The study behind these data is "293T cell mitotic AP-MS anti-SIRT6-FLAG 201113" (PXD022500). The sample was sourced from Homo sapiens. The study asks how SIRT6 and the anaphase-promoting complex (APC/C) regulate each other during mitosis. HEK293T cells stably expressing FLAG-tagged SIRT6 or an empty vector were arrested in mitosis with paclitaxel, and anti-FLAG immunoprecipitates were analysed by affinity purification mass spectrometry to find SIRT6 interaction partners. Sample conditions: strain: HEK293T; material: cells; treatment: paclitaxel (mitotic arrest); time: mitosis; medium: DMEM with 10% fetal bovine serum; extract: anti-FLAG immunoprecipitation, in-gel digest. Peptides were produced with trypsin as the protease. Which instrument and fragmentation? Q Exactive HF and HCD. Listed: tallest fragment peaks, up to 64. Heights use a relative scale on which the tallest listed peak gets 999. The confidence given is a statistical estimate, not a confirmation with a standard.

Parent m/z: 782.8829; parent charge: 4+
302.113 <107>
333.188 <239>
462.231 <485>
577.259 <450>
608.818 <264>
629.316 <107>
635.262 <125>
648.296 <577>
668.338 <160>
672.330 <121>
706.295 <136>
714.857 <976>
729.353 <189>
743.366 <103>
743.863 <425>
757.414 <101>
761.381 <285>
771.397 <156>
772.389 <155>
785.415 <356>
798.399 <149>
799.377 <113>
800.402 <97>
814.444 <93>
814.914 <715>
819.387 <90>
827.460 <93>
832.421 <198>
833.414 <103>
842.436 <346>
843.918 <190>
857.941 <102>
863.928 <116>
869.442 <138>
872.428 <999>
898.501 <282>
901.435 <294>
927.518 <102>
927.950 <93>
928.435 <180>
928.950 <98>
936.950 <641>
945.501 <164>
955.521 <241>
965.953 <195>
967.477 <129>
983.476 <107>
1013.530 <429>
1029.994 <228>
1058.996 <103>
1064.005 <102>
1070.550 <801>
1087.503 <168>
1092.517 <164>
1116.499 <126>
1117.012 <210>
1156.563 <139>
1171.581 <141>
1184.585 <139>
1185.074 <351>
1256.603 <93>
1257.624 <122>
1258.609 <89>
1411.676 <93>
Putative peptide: GELRD[Carbamidomethyl]TILDWEDSLPDRDLALADEASR [20%] or GE[Carbamidomethyl]LRDTILDWEDSLPDRDLALADEASR [20%] or [Carbamidomethyl]-GELRDTILDWEDSLPDRDLALADEASR [5%]
Same sequence; the site is what is uncertain.
Fragment assignments for the first candidate: 333.19 y3, 462.23 y4, 577.26 y5, 648.30 y6, 761.38 y7, 832.42 y8, 945.50 y9, 608.82 y11++, 714.86 y13++, 771.40 y14++, 814.91 y15++, 872.43 y16++, 936.95 y17++, 1029.99 y18++, 1087.50 y19++, 729.35 b6, 842.44 b7, 955.52 b8, 1070.55 b9, 1092.52 b18++, 1184.59 b20++, 743.37 y7-H2O, 1411.68 y13-NH3, 927.95 y17-H2O++, 928.44 y17-NH3++, 814.44 a7, 302.11 internal DW, 668.34 internal PDRDLA